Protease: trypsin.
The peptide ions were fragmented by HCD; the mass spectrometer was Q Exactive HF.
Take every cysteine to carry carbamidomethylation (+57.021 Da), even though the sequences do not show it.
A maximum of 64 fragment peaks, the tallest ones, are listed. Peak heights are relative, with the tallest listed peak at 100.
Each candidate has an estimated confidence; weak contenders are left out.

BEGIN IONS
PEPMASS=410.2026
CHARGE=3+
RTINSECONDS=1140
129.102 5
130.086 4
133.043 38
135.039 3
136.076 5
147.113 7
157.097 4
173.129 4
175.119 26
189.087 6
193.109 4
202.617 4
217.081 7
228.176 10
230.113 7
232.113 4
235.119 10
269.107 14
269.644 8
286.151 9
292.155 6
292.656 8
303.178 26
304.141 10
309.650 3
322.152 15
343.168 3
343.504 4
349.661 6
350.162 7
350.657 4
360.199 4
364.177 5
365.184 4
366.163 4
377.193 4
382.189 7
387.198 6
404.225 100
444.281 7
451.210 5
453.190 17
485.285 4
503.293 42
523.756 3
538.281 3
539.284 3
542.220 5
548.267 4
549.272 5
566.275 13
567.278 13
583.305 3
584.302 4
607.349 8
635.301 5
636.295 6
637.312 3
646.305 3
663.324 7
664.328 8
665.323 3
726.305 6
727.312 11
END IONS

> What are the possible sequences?
SPHMLCVTQR
Reliability: 0.99

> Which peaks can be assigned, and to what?
y3+ 404.225
y4+ 503.293
immonium C(cam) 133.043
y1+ 175.119
y2+ 303.178
b4+ 453.190
b3+ 322.152
int. HM 269.107
b5+ 566.275
int. PH 235.119
b3-H2O+ 304.141
y2-NH3+ 286.151
y5+ 663.324
int. TQ 230.113
int. HML 382.189
y3-NH3+ 387.198
b6+ 726.305
int. HMLC 542.220
b5-H2O+ 548.267
y3++ 202.617
a2+ 157.097
y4-H2O+ 485.285
a5+ 538.281